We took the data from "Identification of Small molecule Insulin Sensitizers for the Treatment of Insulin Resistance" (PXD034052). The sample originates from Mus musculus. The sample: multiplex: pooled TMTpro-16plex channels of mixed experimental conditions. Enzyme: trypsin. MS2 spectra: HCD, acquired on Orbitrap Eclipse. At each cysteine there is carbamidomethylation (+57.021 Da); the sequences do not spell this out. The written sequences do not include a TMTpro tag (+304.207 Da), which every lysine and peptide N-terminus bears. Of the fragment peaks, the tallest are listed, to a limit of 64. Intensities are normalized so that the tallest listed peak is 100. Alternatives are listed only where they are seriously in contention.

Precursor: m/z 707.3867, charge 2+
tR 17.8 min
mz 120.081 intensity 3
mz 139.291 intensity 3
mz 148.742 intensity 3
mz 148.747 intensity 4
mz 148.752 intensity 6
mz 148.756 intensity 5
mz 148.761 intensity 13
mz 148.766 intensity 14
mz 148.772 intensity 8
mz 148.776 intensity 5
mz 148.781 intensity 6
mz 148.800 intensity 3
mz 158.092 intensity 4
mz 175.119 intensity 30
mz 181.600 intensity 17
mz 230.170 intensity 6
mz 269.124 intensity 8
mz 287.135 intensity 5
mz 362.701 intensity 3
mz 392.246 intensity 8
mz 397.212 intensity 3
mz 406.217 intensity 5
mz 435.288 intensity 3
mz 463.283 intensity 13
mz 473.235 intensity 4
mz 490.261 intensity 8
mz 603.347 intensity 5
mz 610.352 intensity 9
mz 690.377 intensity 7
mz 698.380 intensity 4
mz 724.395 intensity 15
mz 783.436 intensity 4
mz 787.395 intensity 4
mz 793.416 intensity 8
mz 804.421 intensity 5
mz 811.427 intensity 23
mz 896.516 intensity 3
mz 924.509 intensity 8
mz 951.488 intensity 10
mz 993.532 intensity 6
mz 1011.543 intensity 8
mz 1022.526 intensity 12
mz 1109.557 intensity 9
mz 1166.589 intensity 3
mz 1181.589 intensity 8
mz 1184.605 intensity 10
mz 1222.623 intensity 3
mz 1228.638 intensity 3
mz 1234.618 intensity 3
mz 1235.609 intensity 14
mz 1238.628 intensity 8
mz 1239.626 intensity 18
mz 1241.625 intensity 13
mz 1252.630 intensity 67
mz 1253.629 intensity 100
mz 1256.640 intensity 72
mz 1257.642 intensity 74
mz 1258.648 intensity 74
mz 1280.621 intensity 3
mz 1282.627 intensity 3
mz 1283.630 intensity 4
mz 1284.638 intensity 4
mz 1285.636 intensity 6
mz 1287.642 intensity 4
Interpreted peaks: y1 +R = 175.119, y4 +SVE = 490.261, y5 +I = 603.347, y6 +S = 690.377, y7 +N = 804.421, y8 +F = 951.488, y9 +A = 1022.526, b1 +S = 392.246, b2 +A = 463.283, b3 +F = 610.352, b4 +N = 724.395, b5 +S = 811.427, b6 +I = 924.509, b7 +S = 1011.543, y1-17 = 158.092, y2-17 = 287.135, y4-17 = 473.235, y7-17 = 787.395, b5-18 = 793.416, b7-18 = 993.532, b9-17 = 1222.623, a2 = 435.288, a5 = 783.436, a6 = 896.516, p-18^2+ = 698.380, immonium F = 120.081
Leading candidate: SAFNSISVER
ID confidence: 0.99
Bond coverage: 8 of 9 | Neutral mass: 1412.759 Da | Residues whose order the peaks leave open: V8-E9